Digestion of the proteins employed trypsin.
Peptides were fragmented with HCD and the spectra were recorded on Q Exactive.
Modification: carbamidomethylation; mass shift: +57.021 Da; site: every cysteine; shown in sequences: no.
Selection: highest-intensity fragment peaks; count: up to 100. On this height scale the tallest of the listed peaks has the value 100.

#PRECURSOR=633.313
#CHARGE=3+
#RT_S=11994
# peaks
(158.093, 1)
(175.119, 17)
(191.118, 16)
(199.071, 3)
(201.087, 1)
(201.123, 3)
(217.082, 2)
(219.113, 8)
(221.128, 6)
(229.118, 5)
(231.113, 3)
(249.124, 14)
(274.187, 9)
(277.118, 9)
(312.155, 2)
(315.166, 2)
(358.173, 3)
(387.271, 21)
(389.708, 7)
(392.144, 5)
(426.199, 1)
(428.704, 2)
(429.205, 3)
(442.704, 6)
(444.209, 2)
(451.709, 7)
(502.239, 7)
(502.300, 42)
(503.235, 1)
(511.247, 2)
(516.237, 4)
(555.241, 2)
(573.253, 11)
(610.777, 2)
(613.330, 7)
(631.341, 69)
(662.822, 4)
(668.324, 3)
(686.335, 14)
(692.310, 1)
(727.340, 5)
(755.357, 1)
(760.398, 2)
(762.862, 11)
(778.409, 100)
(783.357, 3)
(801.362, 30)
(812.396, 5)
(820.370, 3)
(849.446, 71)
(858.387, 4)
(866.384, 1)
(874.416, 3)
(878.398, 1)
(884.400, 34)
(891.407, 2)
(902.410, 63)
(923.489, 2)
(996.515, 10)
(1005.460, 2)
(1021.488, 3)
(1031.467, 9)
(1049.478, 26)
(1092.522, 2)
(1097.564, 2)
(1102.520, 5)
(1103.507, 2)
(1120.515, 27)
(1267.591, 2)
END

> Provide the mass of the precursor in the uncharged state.
The calculation (m/z − 1.00728) × 3 returns 1896.917 Da.

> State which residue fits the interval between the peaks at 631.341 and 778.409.
The observed gap, 147.068, agrees with the residue mass of phenylalanine (F), 147.068.

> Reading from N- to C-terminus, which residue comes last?
Arginine, i.e. R.

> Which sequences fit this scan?
KGEEELDTFAFEDLVR
Certainty: 99%
Alternative assignments: nothing close

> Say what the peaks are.
175.12 -> y1 +R; 274.19 -> y2 +V; 387.27 -> y3 +L; 502.30 -> y4 +D; 631.34 -> y5 +E; 778.41 -> y6 +F; 389.71 -> y6++; 849.45 -> y7 +A; 996.52 -> y8 +F; 1097.56 -> y9 +T; 315.17 -> b3 +KGE; 444.21 -> b4 +E; 573.25 -> b5 +E; 686.34 -> b6 +L; 801.36 -> b7 +D; 902.41 -> b8 +T; 451.71 -> b8++; 1049.48 -> b9 +F; 1120.52 -> b10 +A; 1267.59 -> b11 +F; 158.09 -> y1-NH3; 613.33 -> y5-H2O; 760.40 -> y6-H2O; 426.20 -> b4-H2O; 555.24 -> b5-H2O; 668.32 -> b6-H2O; 783.36 -> b7-H2O; 884.40 -> b8-H2O; 442.70 -> b8-H2O++; 1031.47 -> b9-H2O; 516.24 -> b9-H2O++; 874.42 -> a8; 1021.49 -> a9; 1092.52 -> a10; 191.12 -> internal FA-CO; 199.07 -> internal DT-H2O; 201.12 -> internal LD-CO; 217.08 -> internal DT; 219.11 -> internal FA; 221.13 -> internal TF-CO; 229.12 -> internal LD; 231.11 -> internal TF-H2O; 249.12 -> internal TF; 277.12 -> internal FE; 392.14 -> internal FED